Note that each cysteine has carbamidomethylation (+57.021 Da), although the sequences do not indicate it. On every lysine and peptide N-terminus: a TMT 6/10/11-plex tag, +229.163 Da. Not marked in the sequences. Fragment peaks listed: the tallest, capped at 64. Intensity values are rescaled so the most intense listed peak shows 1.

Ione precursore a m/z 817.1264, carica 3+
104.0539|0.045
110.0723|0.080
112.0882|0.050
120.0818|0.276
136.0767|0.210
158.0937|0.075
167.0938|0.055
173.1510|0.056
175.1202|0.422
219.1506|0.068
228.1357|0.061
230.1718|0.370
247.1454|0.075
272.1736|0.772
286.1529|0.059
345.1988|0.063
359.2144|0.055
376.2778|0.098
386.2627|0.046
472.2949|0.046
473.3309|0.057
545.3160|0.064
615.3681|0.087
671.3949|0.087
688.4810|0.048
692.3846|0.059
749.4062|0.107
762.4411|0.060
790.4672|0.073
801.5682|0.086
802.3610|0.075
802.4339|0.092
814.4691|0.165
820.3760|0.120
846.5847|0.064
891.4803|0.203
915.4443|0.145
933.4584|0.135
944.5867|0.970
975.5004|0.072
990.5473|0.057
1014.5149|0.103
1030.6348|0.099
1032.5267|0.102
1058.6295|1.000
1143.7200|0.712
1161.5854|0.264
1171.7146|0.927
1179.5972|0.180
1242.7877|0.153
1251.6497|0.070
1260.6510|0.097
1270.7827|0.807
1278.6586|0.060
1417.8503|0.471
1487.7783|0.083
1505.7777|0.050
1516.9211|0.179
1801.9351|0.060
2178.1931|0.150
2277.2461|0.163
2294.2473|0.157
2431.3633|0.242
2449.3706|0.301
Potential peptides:
  DLSFGPEYLIPKPFDPR (confidence 0.99)
Calculated monoisotopic mass: 2448.3459 Da
Precursor mass error: +4.7 ppm
Backbone bonds with an ion: 8 of 16
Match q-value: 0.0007
Organism: Cupriavidus necator
Specificity: one end was not made by the enzyme
Order not fixed by the main ion series: L2-S3, P6-E7, Y8-L9, I10-D15
Labelled peaks: y_2+ 272.1736 | y_1+ 175.1202 | whole tag 230.1718 | parent+ 2449.3706 | Imm-F 120.0818 | Imm-Y 136.0767 | b_15+ 2178.1931 | b_5+ 749.4062 | y_1-NH3+ 158.0937 | b_7+ 975.5004 | b_9+ 1251.6497 | b_3+ 545.3160 | b_1+ 345.1988 | b_4+ 692.3846 | Imm-R-NH3 112.0882

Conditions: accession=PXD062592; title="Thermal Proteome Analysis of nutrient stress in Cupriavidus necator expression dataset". Organism(s): Cupriavidus necator H16. The study examines how Cupriavidus necator H16 responds to nitrogen limitation, which induces PHA bioplastic production. Cells were grown 48 h in minimal gluconate medium with full or limited ammonium. They were compared by expression proteomics and by TMT-labelled thermal proteome profiling of intact cells across a heat gradient. The sample: strain: H16; material: cells. Digestion: trypsin. Mass spectrometer used: Q Exactive. Note that fragments of known charge are reported as if singly charged.